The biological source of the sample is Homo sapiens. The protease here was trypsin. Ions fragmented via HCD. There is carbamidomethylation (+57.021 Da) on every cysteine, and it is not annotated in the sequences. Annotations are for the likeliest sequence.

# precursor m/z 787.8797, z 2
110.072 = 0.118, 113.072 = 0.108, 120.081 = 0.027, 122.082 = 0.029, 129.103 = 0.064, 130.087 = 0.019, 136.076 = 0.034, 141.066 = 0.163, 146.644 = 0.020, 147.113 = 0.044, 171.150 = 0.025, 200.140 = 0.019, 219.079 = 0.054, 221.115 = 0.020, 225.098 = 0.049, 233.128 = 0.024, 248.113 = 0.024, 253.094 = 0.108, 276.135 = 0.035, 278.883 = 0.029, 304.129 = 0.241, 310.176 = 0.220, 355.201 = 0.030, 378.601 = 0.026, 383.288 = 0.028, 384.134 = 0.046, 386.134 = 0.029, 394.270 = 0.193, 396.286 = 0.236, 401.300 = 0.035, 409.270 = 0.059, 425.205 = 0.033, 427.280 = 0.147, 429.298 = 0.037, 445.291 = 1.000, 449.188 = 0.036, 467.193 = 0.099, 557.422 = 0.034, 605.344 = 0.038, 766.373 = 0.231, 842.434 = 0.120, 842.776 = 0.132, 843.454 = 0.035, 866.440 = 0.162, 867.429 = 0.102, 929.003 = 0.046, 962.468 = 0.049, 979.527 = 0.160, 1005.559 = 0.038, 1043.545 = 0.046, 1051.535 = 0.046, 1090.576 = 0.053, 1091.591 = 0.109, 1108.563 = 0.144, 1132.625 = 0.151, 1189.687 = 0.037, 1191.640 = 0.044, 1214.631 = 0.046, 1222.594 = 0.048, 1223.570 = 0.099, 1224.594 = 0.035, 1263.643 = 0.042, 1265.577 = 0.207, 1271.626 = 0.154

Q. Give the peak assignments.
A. {"147.11": "y1 +K", "310.18": "y2 +Y", "425.21": "y3 +D", "866.44": "y7", "979.53": "y8 +I", "1108.56": "y9 +E", "1271.63": "y10 +Y", "141.07": "b1 +[Carbamyl]-P", "304.13": "b2 +Y", "467.19": "b3 +Y", "1265.58": "b10", "129.10": "y1-H2O", "130.09": "y1-NH3", "449.19": "b3-H2O", "113.07": "a1", "276.14": "a2", "136.08": "imm Y"}

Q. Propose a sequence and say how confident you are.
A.
1. [Carbamyl]-PYYEIGERVDYK - secure

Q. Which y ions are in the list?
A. y1, y2, y3, y7, y8, y9 and y10.

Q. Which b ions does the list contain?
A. b1, b2, b3 and b10.